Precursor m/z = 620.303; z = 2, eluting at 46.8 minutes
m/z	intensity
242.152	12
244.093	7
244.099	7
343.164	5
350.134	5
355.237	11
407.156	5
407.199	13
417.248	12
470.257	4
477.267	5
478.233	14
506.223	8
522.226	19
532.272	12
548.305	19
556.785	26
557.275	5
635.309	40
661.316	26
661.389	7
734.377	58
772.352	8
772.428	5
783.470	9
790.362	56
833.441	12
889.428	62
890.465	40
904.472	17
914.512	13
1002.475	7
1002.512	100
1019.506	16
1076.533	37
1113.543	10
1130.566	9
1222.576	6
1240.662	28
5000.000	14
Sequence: YGEGVVLDMEK
How sure: 0.95
PTMs: none; Formula: C54H86N12O19S; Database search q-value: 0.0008; Measured neutral mass: 1238.591 Da; Order taken from the database: M9-K11
Marked peaks: 244.09 -> int(GEG); 343.16 -> int(GEGV); 350.13 -> b3; 407.16 -> b4; 407.20 -> y3; 478.23 -> a5; 506.22 -> b5; 522.23 -> y4; 635.31 -> y5; 734.38 -> y6; 833.44 -> y7; 890.47 -> y8; 1002.48 -> y9-NH3; 1019.51 -> y9; 1076.53 -> y10

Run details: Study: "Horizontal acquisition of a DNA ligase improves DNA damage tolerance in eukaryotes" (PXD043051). Biological source: Adineta vaga. Conditions of this sample: material: whole animal soluble protein extract. The digesting enzyme was trypsin. The measurements were made on timsTOF Pro.